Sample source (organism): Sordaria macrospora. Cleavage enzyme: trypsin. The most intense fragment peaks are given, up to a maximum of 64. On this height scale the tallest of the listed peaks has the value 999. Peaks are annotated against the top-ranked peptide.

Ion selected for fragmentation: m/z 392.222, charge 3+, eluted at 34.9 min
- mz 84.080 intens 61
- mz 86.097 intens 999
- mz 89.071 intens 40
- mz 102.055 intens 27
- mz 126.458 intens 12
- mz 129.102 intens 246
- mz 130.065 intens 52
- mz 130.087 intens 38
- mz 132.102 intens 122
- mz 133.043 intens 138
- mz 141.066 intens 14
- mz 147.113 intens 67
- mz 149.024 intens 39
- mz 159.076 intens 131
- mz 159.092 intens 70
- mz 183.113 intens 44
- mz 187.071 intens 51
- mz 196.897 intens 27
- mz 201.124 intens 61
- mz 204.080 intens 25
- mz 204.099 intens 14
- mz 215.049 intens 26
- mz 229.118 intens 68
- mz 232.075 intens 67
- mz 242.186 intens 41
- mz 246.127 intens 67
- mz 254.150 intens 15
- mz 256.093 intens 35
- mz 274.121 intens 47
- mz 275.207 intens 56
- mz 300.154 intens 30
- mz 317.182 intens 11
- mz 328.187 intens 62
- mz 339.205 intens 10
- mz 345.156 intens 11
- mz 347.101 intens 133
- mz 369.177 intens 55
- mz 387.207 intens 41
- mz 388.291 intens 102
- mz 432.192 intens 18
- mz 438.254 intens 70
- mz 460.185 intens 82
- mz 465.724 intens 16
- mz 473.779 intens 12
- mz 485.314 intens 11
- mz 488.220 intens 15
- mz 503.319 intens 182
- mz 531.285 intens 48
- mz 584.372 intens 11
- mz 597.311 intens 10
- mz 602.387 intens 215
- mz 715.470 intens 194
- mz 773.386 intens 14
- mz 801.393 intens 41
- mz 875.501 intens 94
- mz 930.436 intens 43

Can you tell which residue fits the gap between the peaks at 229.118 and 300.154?
A difference of 71.036 is observed; it matches alanine (A), residue mass 71.037.

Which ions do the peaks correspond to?
147.113  y1+ +K
275.207  y2+ +K
388.291  y3+ +L
503.319  y4+ +D
602.387  y5+ +V
715.470  y6+ +L
875.501  y7+ +C[Carbamidomethyl]
438.254  y7++
531.285  y9++ +DA
229.118  b2+ +ID
300.154  b3+ +A
460.185  b4+ +C[Carbamidomethyl]
129.102  y1-H2O+
130.087  y1-NH3+
584.372  y5-H2O+
201.124  a2+
432.192  a4+
159.076  internal-DA-CO
187.071  internal-DA
204.080  internal-AC[Carbamidomethyl]-CO
232.075  internal-AC[Carbamidomethyl]
242.186  internal-LK
246.127  internal-C[Carbamidomethyl]L-CO
274.121  internal-C[Carbamidomethyl]L
328.187  internal-LVD
345.156  internal-AC[Carbamidomethyl]L
347.101  internal-DAC[Carbamidomethyl]
488.220  internal-C[Carbamidomethyl]LVD
84.080  imm(K-NH3)
86.097  imm(L/I)
133.043  imm(C(cam))

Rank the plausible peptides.
IDAC[Carbamidomethyl]LVDLKK - 0.99